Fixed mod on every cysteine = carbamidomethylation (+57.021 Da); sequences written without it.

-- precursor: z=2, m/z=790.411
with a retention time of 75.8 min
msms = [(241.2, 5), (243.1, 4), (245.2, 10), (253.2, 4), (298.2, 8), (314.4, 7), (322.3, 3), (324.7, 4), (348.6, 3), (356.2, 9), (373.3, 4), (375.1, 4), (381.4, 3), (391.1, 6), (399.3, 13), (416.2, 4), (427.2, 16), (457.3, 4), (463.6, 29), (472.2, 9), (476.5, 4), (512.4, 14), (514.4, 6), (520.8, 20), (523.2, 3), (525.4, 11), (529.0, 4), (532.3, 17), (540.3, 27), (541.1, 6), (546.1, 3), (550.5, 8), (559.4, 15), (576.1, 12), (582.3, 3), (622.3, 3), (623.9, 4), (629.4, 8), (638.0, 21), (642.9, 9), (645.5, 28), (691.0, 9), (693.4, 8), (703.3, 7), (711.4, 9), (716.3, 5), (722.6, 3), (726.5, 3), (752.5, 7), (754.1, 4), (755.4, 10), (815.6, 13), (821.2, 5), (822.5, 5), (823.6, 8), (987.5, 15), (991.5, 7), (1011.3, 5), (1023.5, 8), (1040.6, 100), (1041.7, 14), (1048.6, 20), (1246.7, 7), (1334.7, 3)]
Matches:
  (pyro)-QDAELPQGLLSQAAR (prob. 0.90)
Formula: C67H110N20O24
Monoisotopic mass: 1578.8002 Da
Intensity explained: 50%
Precursor neutral mass: 1578.807 Da
Residues whose order the peaks leave open: Q1-A3, S11-A13, A14-R15
Peak labels: 298.2 b3, 399.3 y8-H2O²⁺ or a4, 427.2 b4, 472.2 y9²⁺, 514.4 y5-H2O, 520.8 y10²⁺, 523.2 b5-NH3, 532.3 y5, 540.3 b5, 541.1 b5 iso1, 645.5 y6, 815.6 y8, 822.5 b8, 1023.5 y10-NH3, 1040.6 y10, 1041.7 y10 iso1, 1048.6 b10, 1246.7 b12-NH3, 1334.7 b13

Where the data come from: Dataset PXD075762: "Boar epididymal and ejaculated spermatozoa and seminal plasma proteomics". The sample is from Sus scrofa domesticus. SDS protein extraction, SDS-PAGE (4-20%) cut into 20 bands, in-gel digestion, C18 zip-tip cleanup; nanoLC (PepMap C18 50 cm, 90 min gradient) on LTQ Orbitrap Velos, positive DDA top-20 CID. Experimental condition: strain: Pietrain; material: ejaculated spermatozoa; health: mature fertile; fraction: gel band 17; extract: SDS extraction, SDS-PAGE in-gel tryptic digest. Proteins were cut into peptides with trypsin. Which instrument and fragmentation? LTQ Orbitrap Velos and CID. The fragment scans are low resolution (about ±0.5 m/z).